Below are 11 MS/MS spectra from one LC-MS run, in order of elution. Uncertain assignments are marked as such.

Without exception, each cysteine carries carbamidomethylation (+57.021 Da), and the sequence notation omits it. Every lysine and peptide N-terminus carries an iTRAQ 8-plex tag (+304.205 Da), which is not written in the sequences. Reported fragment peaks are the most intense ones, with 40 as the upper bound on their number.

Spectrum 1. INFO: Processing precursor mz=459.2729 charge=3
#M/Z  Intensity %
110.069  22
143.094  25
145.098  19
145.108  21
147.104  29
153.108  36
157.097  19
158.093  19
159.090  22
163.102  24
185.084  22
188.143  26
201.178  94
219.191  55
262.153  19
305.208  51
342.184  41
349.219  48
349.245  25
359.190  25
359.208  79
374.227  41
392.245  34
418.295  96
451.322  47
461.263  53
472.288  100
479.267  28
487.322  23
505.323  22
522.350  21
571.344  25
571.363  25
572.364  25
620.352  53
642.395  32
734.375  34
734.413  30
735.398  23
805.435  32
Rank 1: LSDNAVLPSR
Chance of being right: 0.50
Alternative assignments: ISDNAVLPSR, 0.50
Fragment ions (best match):
262.153 y2
359.208 y3
472.288 y4
571.363 y5
642.395 y6
418.295 b1
505.323 b2
620.352 b3
734.413 b4
805.435 b5
158.093 y1-NH3
342.184 y3-NH3
487.322 b2-H2O

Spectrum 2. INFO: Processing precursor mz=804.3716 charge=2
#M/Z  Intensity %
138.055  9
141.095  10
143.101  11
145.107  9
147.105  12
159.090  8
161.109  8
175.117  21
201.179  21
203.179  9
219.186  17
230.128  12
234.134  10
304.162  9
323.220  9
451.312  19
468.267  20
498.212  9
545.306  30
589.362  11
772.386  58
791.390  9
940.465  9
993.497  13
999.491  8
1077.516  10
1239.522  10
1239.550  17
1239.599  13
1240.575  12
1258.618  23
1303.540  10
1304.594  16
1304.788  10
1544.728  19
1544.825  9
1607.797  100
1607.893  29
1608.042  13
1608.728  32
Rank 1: YM[Oxidation]AMMDLQER
Chance of being right: 0.30
Alternative assignments: YMAM[Oxidation]MDLQER, 0.30; YMAMM[Oxidation]DLQER, 0.30
Fragment ions (best match):
175.117 y1
304.162 y2
545.306 y4
468.267 b1
1304.594 b8

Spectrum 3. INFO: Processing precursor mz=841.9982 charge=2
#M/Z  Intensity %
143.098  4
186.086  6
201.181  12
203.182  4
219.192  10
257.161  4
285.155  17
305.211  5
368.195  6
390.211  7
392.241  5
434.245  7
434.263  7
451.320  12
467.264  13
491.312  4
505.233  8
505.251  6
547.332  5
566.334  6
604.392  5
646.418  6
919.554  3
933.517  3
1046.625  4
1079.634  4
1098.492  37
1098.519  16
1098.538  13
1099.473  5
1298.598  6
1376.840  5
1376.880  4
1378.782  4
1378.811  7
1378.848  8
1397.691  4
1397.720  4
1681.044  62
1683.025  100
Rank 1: SVLSVEALEK
Chance of being right: 0.90
Formula: C61[13C]14H131N17[15N]2O23
Monoisotopic mass: 1682.0076 Da
Backbone bonds with an ion: 5 of 9
Fragment ions:
451.320 y1
1079.634 y7
392.241 b1
491.312 b2
604.392 b3
919.554 b6
1683.025 p
305.211 cleaved tag

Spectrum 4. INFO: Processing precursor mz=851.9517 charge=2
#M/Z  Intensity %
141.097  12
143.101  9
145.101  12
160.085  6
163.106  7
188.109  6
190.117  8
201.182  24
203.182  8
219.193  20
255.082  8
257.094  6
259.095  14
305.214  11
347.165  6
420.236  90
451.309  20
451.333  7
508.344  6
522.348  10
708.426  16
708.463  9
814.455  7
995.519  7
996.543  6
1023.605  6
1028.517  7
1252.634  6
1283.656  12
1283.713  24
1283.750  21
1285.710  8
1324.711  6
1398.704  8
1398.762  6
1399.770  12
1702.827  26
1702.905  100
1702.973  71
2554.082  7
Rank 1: DPYSLDWAK
Chance of being right: 0.99
Formula: C65[13C]14H119N17[15N]2O22
Monoisotopic mass: 1701.9187 Da
Backbone bonds with an ion: 4 of 8
Fragment ions:
451.309 y1
522.348 y2
708.426 y3
1283.713 y8
420.236 b1
1252.634 b8
1702.905 p

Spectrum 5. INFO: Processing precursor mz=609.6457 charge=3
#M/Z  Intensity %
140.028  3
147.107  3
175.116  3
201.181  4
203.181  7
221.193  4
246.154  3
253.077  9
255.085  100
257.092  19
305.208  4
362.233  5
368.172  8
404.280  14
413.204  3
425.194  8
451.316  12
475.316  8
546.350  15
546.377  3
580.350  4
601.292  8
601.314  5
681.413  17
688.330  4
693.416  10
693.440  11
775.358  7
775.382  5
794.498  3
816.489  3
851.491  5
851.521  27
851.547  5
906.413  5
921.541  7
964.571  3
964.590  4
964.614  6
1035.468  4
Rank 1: GLAFVEMSSPEEAR
Chance of being right: 0.99
Formula: C72[13C]7H127N20[15N]O26S
Monoisotopic mass: 1825.9187 Da
Backbone bonds with an ion: 10 of 13
Fragment ions:
175.116 y1
246.154 y2
601.292 y5
688.330 y6
775.358 y7
906.413 y8
362.233 b1
475.316 b2
546.350 b3
693.416 b4
921.541 b6

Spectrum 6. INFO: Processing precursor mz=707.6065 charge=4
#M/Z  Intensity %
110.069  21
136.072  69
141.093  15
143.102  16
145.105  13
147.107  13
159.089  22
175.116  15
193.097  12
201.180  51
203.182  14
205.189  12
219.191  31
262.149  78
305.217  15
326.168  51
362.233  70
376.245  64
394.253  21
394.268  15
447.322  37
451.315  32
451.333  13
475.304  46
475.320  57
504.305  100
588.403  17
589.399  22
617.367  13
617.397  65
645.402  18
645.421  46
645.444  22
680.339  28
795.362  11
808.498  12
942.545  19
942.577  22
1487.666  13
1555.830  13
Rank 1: AQIPLDVIWNDDDHMDGHK
Chance of being right: 0.90
Formula: C110[13C]14H191N33[15N]2O38S
Monoisotopic mass: 2826.4220 Da
Backbone bonds with an ion: 7 of 18
Fragment ions:
451.315 y1
645.402 y3
1487.666 y10
376.245 b1
504.305 b2
617.397 b3
942.545 b6
589.399 a3
326.168 internal PLD
110.069 immonium H
159.089 immonium W

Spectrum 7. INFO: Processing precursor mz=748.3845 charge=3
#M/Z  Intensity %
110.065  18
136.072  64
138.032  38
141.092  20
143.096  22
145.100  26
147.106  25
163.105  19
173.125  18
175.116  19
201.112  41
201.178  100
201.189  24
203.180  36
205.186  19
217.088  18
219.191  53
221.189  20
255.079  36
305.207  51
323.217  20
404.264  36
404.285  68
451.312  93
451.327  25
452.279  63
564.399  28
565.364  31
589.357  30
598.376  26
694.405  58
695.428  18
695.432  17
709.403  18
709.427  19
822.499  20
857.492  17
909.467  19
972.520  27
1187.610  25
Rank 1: FIEYDTNFSIEEK
Chance of being right: 0.99
Formula: C89[13C]14H155N21[15N]2O32
Monoisotopic mass: 2242.1619 Da
Backbone bonds with an ion: 5 of 12
Fragment ions:
451.312 y1
709.403 y3
452.279 b1
565.364 b2
694.405 b3

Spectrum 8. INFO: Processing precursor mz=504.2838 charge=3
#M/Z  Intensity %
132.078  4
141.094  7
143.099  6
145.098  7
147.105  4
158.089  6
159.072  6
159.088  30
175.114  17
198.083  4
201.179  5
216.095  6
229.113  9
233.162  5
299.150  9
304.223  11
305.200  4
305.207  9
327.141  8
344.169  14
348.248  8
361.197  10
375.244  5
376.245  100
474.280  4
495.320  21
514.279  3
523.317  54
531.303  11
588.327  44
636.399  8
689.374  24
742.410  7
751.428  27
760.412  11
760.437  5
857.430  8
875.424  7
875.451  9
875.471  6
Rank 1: AFLDATGGLWR
Chance of being right: 0.99
Formula: C63[13C]7H107N18[15N]O18
Monoisotopic mass: 1509.8247 Da
Backbone bonds with an ion: 9 of 10
Fragment ions:
361.197 y2
474.280 y3
531.303 y4
588.327 y5
689.374 y6
760.412 y7
875.424 y8
376.245 b1
523.317 b2
636.399 b3
751.428 b4
344.169 y2-NH3
514.279 y4-NH3
742.410 y7-H2O
857.430 y8-H2O
348.248 a1
495.320 a2
216.095 internal TGG

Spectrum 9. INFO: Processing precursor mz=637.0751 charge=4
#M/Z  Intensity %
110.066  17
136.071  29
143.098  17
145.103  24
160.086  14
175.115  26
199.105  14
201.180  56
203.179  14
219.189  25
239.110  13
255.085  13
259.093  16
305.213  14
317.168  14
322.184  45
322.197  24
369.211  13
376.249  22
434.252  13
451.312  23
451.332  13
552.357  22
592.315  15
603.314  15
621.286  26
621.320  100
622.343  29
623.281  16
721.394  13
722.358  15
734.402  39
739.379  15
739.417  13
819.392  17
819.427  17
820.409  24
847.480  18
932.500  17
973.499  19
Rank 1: EASFYAASESGFDDLVTK
Chance of being right: 0.90
Formula: C100[13C]14H173N25[15N]2O38
Monoisotopic mass: 2544.2845 Da
Backbone bonds with an ion: 6 of 17
Fragment ions:
451.312 y1
552.357 y2
434.252 b1
592.315 b3
739.379 b4
973.499 b6
136.071 immonium Y

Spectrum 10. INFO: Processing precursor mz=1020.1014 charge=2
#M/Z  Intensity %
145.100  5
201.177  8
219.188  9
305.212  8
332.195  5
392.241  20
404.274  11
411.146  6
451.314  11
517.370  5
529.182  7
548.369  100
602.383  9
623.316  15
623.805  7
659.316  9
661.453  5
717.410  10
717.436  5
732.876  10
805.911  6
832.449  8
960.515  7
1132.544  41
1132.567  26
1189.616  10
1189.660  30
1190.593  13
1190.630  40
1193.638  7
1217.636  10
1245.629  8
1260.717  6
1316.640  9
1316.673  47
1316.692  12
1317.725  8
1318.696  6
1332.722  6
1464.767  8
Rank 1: VITLDMGLLVAGTK
Chance of being right: 0.55
Alternative assignments: VKNM[Oxidation]YGTGIK, 0.10; anything else, 0.35
Fragment ions (best match):
451.314 y1
404.274 b1
517.370 b2
305.212 cleaved tag

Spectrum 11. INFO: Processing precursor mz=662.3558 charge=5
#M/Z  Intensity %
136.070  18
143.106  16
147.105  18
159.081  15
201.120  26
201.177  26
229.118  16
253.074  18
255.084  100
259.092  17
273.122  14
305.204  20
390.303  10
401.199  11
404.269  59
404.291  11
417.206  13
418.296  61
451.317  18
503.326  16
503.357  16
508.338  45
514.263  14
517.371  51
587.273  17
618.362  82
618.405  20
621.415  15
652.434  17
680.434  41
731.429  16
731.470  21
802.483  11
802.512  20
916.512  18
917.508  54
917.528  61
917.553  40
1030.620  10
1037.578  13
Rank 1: IVYIEDMNEGLESAPSAFVGLFLGK
Chance of being right: 0.90
Formula: C138[13C]14H239N33[15N]2O44S
Monoisotopic mass: 3306.7671 Da
Backbone bonds with an ion: 7 of 24
Fragment ions:
451.317 y1
508.338 y2
621.415 y3
418.296 b1
517.371 b2
680.434 b3
1037.578 b6
390.303 a1
652.434 a3

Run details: The specimen is from Arachis hypogaea. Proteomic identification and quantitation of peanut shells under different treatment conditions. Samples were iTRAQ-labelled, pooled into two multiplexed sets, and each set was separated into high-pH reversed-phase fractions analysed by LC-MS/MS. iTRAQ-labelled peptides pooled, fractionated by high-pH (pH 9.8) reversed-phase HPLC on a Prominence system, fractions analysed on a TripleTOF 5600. Sample conditions: run type: fraction series; material: shell; extract: high-pH reversed-phase peptide fraction; itraq channels: mixed treatment conditions. The peptides result from digestion with trypsin. Mass spectrometer used: TripleTOF 5600.